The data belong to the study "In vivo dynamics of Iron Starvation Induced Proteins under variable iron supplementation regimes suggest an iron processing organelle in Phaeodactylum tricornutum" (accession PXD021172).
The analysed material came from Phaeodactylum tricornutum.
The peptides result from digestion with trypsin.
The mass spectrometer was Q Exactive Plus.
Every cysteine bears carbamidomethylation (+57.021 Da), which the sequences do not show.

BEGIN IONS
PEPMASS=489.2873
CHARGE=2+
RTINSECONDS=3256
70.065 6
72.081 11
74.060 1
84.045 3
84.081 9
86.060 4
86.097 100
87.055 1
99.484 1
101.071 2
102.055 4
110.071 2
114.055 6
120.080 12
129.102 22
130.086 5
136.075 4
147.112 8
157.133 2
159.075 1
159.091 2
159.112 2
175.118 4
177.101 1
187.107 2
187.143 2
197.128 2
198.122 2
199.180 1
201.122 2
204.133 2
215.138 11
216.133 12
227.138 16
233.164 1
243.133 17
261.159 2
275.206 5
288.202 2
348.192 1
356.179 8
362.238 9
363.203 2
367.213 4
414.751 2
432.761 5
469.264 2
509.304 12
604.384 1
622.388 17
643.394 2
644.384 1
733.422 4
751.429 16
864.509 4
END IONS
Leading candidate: (ac)-ALELFSKK
Est. probability: 99%
PTMs: acetylation on the N-terminus; Elemental formula: C46H76N10O13; Calculated mass: 976.5593 Da; Precursor error: +0.7 ppm; Explained intensity: 85%; Bond coverage: 7 of 7; Protein match: Uncharacterized protein (PTTT1_LOCUS13096, A0A8J9THS5); Location: 2-9; Species: Phaeodactylum tricornutum; Neutral mass: 976.560 Da
Peaks accounted for:
ion	m/z
immonium E-H2O	84.045
immonium K-NH3	84.081
a1	86.060
immonium L/I	86.097
immonium E	102.055
b1	114.055
immonium F	120.080
y1-H2O	129.102
y1-NH3	130.086
y1	147.112
SK-H2O internal	198.122
LE-CO internal	215.138
SK internal	216.133
b2	227.138
LF-CO internal	233.164
LE internal	243.133
LF internal	261.159
y2	275.206
LFS internal	348.192
b3	356.179
y3	362.238
FSK internal	363.203
y6-H2O++	367.213
y7++	432.761
b4	469.264
y4	509.304
y5-H2O	604.384
y5	622.388
y6-H2O	733.422
y6	751.429
y7	864.509